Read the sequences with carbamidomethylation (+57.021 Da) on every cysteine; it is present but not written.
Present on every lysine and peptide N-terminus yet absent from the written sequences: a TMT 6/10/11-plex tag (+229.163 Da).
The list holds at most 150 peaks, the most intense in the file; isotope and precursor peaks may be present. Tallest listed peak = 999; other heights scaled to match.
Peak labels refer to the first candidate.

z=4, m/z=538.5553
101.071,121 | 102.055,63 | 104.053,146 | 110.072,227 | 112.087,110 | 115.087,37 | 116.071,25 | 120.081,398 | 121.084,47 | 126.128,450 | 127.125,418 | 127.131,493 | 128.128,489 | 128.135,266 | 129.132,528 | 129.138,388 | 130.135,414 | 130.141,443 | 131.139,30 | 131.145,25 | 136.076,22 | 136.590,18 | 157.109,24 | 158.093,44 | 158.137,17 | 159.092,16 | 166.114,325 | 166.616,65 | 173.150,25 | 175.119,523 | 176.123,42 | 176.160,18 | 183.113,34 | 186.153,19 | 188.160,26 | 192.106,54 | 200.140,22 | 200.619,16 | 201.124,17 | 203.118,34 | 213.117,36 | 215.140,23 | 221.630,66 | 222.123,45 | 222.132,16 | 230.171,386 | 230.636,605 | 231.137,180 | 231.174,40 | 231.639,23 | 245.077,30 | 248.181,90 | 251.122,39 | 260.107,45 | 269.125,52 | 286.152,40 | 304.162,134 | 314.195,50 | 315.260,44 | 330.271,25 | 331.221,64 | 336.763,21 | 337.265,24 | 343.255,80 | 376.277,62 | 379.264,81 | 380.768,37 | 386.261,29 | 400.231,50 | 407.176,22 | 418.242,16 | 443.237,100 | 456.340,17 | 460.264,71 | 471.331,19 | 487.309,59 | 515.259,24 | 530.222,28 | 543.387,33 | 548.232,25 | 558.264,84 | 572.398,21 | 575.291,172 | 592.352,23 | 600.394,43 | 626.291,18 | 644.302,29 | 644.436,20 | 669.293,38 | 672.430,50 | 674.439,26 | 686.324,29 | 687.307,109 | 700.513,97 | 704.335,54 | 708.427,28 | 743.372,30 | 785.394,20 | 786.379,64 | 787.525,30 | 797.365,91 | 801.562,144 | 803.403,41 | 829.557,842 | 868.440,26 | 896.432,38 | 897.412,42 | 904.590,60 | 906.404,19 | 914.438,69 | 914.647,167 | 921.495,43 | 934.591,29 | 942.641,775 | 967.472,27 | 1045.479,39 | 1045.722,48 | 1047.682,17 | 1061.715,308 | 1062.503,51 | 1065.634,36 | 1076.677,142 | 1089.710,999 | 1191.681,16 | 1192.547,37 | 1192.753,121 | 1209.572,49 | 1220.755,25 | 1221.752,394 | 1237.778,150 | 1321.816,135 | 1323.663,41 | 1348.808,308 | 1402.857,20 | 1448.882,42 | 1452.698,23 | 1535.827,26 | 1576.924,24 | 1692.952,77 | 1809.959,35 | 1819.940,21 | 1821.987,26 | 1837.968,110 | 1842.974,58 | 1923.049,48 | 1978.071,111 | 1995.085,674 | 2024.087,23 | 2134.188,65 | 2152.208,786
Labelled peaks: 175.119 (y1+) | 331.221 (y2+) | 166.114 (y2++) | 460.264 (y3+) | 230.636 (y3++) | 575.291 (y4+) | 704.335 (y5+) | 803.403 (y6+) | 1062.503 (y8+) | 1209.572 (y9+) | 343.255 (b1+) | 700.513 (b2+) | 829.557 (b3+) | 942.641 (b4+) | 1089.710 (b5+) | 1220.755 (b6+) | 1348.808 (b7+) | 1576.924 (b9+) | 157.109 (y1-H2O+) | 158.093 (y1-NH3+) | 314.195 (y2-NH3+) | 443.237 (y3-NH3+) | 221.630 (y3-H2O++) | 222.123 (y3-NH3++) | 558.264 (y4-NH3+) | 686.324 (y5-H2O+) | 687.307 (y5-NH3+) | 785.394 (y6-H2O+) | 786.379 (y6-NH3+) | 914.438 (y7-NH3+) | 1045.479 (y8-NH3+) | 1192.547 (y9-NH3+) | 315.260 (a1+) | 801.562 (a3+) | 914.647 (a4+) | 1061.715 (a5+) | 1192.753 (a6+) | 245.077 (internal ED) | 260.107 (internal MQ) | 286.152 (internal ER) | 407.176 (internal FMQ) | 487.309 (internal KE) | 530.222 (internal EDER) | 600.394 (internal KEI) | 101.071 (imm. Q) | 102.055 (imm. E) | 104.053 (imm. M) | 112.087 (imm. R-NH3) | 120.081 (imm. F) | 230.171 (cleaved tag) | 126.128 (tag reporter) | 127.125 (tag reporter) | 127.131 (tag reporter) | 128.128 (tag reporter) | 128.135 (tag reporter) | 129.132 (tag reporter) | 129.138 (tag reporter) | 130.135 (tag reporter) | 130.141 (tag reporter) | 131.139 (tag reporter) | 131.145 (tag reporter) | 121.084 (imm. F iso1) | 166.616 (y2++ iso1) | 176.123 (y1+ iso1) | 222.132 (y3-H2O++ iso1) | 231.137 (y3++ iso1) | 231.174 (cleaved tag iso1) | 231.639 (y3++ iso2)
Peptide: LKEIFMQVEDERR (prob. 0.99)
Modified residues: only the fixed ones; Chemical formula: C89[13C]8H161N23[15N]2O27S; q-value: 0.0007; Organism: Homo sapiens; Observed mass: 2150.192 Da; Order not shown by the fragments: none

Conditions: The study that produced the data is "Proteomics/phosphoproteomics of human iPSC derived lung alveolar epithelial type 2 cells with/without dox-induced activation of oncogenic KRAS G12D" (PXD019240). The specimen is from Homo sapiens. The protease here was trypsin. The peptides were measured on Q Exactive HF-X. Multiply charged fragments may be listed at their singly charged m/z, since the data were charge-deconvoluted.